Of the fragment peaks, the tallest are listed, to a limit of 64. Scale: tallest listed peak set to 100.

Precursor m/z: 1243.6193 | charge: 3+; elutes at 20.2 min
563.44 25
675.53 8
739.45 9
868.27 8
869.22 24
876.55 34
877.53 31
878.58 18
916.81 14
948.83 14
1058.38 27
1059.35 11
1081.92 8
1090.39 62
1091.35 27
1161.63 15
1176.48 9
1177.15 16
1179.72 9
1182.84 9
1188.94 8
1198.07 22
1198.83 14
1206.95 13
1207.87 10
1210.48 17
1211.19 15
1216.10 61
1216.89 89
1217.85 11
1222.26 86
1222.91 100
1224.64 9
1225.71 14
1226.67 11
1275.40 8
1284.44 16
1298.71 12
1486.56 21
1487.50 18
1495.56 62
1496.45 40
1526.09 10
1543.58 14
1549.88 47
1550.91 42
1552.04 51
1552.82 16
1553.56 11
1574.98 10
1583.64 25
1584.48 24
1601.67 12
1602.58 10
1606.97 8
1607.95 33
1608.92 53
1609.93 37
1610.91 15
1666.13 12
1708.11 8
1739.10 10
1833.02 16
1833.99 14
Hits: {"HNM(+15.99)KVLPGMHHPIQMKPADSEKNNAVEDRKLF isolated at M+1": "60%", "HNM(+15.99)KVLPGMHHPIQMKPADSEKN(+0.98)NAVEDRKLF": "15%", "HNM(+15.99)KVLPGMHHPIQ(+0.98)MKPADSEKNNAVEDRKLF": "5%"}
Peak labels, assuming the first:
- b19++, 1090.39
- y26++, 1495.56
- y21++, 1216.10
- y27++, 1552.04
- y13, 1549.88
- y13 iso1, 1550.91
- b8-NH3, 876.55
- b28++, 1583.64
- y4, 563.44
- b21++ or y31+++, 1198.07
- y16, 1833.02
- y22++, 1284.44
- b10, 1161.63
- y16 iso1, 1833.99
- b16++, 948.83
- y28++, 1601.67
- b11, 1298.71
- y30++, 1739.10
- b27++, 1526.09
- b6, 739.45
- y22-H2O++, 1275.40
- y15++, 868.27
- b19-NH3++, 1081.92

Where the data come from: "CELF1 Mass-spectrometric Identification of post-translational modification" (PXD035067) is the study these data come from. Origin (species): Homo sapiens. Recorded for this sample: strain: MCF-10A; material: cells, GFP-CELF1 immunoprecipitate gel band; genotype: overexpression of GFP-tagged wild-type CELF1; extract: chymotrypsin digest. Proteolysis was carried out with chymotrypsin. The peptide ions were fragmented by CID; the mass spectrometer was Orbitrap Fusion Lumos. Fragment masses are of low resolution, good to about 0.5 m/z.